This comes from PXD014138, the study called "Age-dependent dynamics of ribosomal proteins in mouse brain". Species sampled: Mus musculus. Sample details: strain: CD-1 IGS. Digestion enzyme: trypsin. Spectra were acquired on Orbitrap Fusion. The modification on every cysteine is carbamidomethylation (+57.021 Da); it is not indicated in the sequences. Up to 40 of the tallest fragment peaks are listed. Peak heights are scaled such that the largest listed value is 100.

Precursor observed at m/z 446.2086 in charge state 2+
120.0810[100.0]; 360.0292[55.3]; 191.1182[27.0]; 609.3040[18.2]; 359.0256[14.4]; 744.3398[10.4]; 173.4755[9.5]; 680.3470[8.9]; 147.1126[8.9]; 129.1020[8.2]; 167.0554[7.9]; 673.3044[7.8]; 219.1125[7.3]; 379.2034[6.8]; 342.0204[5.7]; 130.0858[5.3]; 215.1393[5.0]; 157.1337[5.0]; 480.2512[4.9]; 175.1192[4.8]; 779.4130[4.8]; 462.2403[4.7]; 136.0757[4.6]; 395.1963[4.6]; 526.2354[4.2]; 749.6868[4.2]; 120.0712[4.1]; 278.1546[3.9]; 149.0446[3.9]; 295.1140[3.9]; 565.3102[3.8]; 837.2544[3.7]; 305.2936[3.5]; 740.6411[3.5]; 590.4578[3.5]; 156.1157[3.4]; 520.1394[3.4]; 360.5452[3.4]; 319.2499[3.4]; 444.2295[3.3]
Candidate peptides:
1. FAFM(ox)TMK - 0.80
2. FAFMTM(ox)K - 0.15
Positional isomers that this scan does not fully resolve.
Peaks accounted for (best match): {"147.11": "y1", "278.15": "y2", "379.20": "y3", "526.24": "y4", "673.30": "y5", "744.34": "y6", "219.11": "b2", "129.10": "y1-H2O", "130.09": "y1-NH3", "462.24": "y4-CH4SO", "609.30": "y5-CH4SO", "680.35": "y6-CH4SO", "191.12": "a2", "120.08": "immonium F"}